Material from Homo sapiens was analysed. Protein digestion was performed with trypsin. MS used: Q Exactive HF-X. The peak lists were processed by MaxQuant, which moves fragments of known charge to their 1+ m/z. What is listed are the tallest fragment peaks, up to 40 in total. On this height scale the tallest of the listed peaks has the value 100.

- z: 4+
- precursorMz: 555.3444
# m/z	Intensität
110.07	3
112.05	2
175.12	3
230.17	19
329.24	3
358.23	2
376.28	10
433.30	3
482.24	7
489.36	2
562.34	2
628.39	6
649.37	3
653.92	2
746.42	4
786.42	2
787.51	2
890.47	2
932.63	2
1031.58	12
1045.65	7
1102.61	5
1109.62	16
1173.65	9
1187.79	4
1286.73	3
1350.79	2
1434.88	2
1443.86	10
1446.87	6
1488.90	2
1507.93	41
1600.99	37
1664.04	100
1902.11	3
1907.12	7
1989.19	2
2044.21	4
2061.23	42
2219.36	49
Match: (+229.16)-K(+229.16)AEEDAALQAK(+229.16)K(+229.16)
Confidence in the match: strong, 90%
Modifications: a TMT 6/10/11-plex tag on the N-terminus, a TMT 6/10/11-plex tag on K1, a TMT 6/10/11-plex tag on K11 and a TMT 6/10/11-plex tag on K12
Chemical formula: C87[13C]16H176N20[15N]4O28
Monoisotopic mass: 2217.3504 Da
Share of listed intensity explained: 15%
Bonds covered: 6 of 11
Protein match: Treacle protein (TCOF1, Q13428)
Protein positions: 64-75
Species: Homo sapiens
Ion assignments: 230.17 whole tag | 1031.58 b5 | 376.28 y1 | 1173.65 b7 | 1102.61 b6 | 1187.79 y7 | 1286.73 b8 | 787.51 b3 | 932.63 y4